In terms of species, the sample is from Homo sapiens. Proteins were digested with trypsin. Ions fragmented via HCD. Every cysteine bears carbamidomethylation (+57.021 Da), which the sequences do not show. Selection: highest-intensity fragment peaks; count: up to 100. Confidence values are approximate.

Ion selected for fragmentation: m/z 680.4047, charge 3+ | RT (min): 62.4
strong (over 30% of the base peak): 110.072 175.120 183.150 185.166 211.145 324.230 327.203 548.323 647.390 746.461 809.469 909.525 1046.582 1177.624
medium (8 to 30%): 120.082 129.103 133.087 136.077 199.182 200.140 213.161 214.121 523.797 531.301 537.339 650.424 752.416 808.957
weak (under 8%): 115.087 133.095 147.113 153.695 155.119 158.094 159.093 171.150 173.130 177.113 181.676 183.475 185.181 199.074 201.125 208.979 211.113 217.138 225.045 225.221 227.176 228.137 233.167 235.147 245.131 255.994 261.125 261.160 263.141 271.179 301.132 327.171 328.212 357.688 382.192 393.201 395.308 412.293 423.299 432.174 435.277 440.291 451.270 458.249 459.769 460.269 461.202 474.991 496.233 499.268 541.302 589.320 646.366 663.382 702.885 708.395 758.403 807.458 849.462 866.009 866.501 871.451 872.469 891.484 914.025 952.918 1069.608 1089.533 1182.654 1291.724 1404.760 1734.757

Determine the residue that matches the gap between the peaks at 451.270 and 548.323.
gap=97.053; residue=proline (P); residue mass=97.053

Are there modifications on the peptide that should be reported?
No, there is none to report.

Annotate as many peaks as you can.
  110.072 imm H
  136.077 imm Y
  158.094 y1-17
  175.120 y1
  183.150 IP-28 internal
  185.166 a2
  199.182 LL-28 internal
  200.140 NI-28 internal
  211.145 IP internal
  213.161 b2
  214.121 VN internal
  227.176 LL internal
  228.137 NI internal
  235.147 YV-28 internal
  261.125 PY internal
  263.141 YV internal
  271.179 y2-17
  301.132 HY internal
  324.230 IPL internal
  327.203 LVN internal
  382.192 IMH internal
  395.308 a4
  423.299 b4
  432.174 MHY internal
  440.291 LLVN internal
  451.270 y3
  458.249 VNIM internal
  499.268 HYVV internal
  523.797 y8^2
  531.301 y4-17
  537.339 PLLVN internal
  548.323 y4
  589.320 y9^2
  647.390 y5
  650.424 PLLVNI internal
  702.885 y11^2
  746.461 y6
  752.416 y12^2
  808.957 y13^2
  909.525 y7
  914.025 y15^2
  1046.582 y8
  1177.624 y9
  1404.760 y11

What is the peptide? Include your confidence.
#1 VIPLLVNIMHYVVPYLR (confident, 99%)

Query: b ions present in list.
b2 and b4.

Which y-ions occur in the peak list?
y1, y3, y4, y5, y6, y7, y8, y9, y11, y12, y13 and y15.

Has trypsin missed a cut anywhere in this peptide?
There are none.